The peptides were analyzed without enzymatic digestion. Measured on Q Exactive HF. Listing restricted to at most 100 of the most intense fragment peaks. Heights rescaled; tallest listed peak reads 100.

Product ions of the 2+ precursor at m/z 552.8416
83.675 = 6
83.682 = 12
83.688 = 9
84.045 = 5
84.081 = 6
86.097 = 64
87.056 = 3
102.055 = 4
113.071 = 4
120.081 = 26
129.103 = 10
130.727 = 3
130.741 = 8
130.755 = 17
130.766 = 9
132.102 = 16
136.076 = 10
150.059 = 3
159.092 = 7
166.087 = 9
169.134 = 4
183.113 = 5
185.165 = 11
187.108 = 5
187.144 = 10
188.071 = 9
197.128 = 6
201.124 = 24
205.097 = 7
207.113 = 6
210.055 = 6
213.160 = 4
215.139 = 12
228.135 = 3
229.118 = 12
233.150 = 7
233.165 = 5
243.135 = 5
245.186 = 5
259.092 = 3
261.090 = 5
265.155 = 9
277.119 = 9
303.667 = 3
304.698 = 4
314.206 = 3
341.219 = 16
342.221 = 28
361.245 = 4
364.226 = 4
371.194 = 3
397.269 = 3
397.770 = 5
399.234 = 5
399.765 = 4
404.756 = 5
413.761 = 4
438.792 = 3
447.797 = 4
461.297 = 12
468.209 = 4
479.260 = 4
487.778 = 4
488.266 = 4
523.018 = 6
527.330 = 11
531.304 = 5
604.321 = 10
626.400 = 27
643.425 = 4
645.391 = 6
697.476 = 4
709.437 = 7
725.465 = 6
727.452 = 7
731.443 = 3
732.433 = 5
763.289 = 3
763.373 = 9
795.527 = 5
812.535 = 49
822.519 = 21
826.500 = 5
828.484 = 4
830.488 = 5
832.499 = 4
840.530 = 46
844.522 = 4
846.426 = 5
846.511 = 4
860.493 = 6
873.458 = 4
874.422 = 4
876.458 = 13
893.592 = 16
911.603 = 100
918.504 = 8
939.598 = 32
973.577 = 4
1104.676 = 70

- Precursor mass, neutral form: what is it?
  With 1.00728 as the proton mass, (m/z − 1.00728) × 2 = 1103.669 Da.

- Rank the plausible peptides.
  REIKVTLVF
Match probability: 0.99

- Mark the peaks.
    166.087 y_1
  265.155 y_2
  399.234 b_3
  527.330 b_4
  626.400 b_5
  727.452 b_6
  364.226 b_6^2
  840.530 b_7
  939.598 b_8
  304.698 b_5-H2O^2
  709.437 b_6-H2O
  822.519 b_7-H2O
  461.297 b_8-H2O^2
  812.535 a_7
  911.603 a_8
  1104.676 parent
  314.206 int VTL
  84.045 E-H2O immonium
  84.081 K-NH3 immonium
  86.097 L/I immonium
  102.055 E immonium
  120.081 F immonium

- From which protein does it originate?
  Cyclin-dependent kinase 4 (CDK4, P11802), residues 85 to 93.

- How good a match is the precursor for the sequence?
  The calculated m/z equals 552.8424; accordingly, the error equals -1.5 ppm.